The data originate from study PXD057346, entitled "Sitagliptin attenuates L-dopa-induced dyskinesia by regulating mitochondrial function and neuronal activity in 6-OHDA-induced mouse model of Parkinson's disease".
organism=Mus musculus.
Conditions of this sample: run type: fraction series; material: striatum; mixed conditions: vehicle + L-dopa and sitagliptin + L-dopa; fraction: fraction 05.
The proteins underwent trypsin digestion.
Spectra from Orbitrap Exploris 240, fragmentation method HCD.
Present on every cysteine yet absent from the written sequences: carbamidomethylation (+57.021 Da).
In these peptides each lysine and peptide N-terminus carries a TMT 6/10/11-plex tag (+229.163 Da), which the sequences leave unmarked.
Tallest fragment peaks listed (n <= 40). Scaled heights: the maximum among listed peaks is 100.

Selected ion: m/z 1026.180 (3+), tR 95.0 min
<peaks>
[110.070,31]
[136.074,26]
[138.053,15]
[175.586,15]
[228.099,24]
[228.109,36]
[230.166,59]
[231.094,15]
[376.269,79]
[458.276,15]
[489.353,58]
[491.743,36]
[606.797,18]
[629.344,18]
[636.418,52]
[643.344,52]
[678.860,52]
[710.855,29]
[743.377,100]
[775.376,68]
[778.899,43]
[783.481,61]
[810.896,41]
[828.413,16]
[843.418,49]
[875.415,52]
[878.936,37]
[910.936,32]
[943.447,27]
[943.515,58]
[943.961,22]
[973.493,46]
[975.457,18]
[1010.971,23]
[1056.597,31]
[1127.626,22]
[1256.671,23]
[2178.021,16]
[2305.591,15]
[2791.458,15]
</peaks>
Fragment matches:
376.27	y1 +K
489.35	y2 +I
636.42	y3 +F
783.48	y4 +F
943.52	y5 +C
1056.60	y6 +L
1127.63	y7 +A
1256.67	y8 +E
710.86	b9++
775.38	b10++ +E
810.90	b11++ +A
875.42	b12++ +E
910.94	b13++ +A
975.46	b14++ +E
1010.97	b15++ +A
230.17	whole tag
Likeliest peptide: AKM(+15.99)TPGCEAEAEAEALCFFIK, confident
Modifications: oxidation on M3
Calculated monoisotopic mass: 3075.5688 Da
Matched intensity: 49%
Backbone bonds with an ion: 12 of 20
Protein match: Fatty acid synthase (Fasn, P19096)
Position in protein: 2346-2366
Organism: Mus musculus
Precursor neutral mass: 3075.518 Da
Order not fixed by the main ion series: A1-A9